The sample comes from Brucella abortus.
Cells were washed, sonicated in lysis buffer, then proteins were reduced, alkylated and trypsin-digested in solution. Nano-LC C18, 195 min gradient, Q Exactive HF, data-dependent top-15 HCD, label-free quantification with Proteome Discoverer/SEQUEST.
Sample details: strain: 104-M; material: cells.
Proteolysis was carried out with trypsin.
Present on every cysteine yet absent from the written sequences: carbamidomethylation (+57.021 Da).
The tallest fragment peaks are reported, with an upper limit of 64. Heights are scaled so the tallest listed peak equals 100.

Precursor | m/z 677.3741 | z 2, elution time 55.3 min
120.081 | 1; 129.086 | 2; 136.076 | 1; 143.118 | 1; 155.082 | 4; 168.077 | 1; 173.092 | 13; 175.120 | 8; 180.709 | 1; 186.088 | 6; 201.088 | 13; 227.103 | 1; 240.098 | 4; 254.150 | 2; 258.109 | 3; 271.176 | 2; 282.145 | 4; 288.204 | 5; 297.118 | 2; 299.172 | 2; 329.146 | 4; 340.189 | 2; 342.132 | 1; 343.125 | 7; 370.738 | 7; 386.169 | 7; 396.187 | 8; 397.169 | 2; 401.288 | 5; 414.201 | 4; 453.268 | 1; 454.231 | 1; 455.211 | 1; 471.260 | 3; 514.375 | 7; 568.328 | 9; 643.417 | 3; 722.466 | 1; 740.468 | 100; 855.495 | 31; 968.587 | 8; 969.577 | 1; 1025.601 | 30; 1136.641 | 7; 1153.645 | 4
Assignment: AEQGIDPELIIR
Assignment confidence: very strong, 99%
Also possible: nothing close
Modified residues: none | Calculated mass: 1352.7300 Da | Precursor mass error: +2.7 ppm | Share of listed intensity explained: 86% | Backbone bonds with an ion: 10 of 11 | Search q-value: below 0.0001 | Source protein: UspA domain-containing protein (BruAb1_0138, Q57FN3) | Protein's organism: Brucella abortus | Neutral mass: 1352.734 Da
Fragment matches:
173.092,a2
175.120,y1
186.088,int QG
201.088,b2
227.103,int PE
240.098,int EQ-18
258.109,int EQ
271.176,y2-17
288.204,y2
299.172,int QGI
329.146,b3
340.189,int PEL
342.132,int DPE
370.738,y6(2+)
386.169,b4
401.288,y3
414.201,int QGID
455.211,int IDPE
514.375,y4
568.328,y10-18(2+)
643.417,y5
740.468,y6
855.495,y7
968.587,y8
1025.601,y9
1136.641,y10-17